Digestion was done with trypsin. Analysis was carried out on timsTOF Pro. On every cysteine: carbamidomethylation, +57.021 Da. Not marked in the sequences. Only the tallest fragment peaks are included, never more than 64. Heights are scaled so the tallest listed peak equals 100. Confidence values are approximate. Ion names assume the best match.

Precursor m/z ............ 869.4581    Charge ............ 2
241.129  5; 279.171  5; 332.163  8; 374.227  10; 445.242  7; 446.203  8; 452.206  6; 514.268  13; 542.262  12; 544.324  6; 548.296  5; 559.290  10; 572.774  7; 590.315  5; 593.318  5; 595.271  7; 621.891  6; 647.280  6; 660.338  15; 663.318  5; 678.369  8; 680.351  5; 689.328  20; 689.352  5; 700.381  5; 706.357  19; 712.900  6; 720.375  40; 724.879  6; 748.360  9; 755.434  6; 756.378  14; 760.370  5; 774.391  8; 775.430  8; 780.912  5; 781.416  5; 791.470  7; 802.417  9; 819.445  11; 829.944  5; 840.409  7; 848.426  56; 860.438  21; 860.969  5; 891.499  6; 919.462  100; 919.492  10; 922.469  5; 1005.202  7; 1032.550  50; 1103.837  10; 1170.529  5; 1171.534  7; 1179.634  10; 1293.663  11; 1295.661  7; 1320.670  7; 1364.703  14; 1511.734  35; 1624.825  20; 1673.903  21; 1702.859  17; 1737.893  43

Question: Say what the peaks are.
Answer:
332.163  int LM[+15.9949]A
445.242  b4
542.262  b5-NH3
559.290  b5
590.315  y10++
678.369  a6
689.328  b6-NH3
706.357  b6
720.375  y6
756.378  y13++
802.417  b7-NH3
819.445  b7
848.426  y7
860.438  precursor-H2O++
919.462  y8
1032.550  y9
1179.634  y10
1293.663  y11
1364.703  y12
1511.734  y13
1624.825  y14

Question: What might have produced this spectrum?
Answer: ILM[+15.9949]ANFLAQTEALMR
Match confidence: confident
Alternatives: none

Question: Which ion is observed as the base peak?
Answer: That's y8 at m/z 919.462, in other words the last 8 residues (AQTEALMR), charge 1+.

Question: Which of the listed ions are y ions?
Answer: y6, y7, y8, y9, y10, y11, y12, y13 and y14.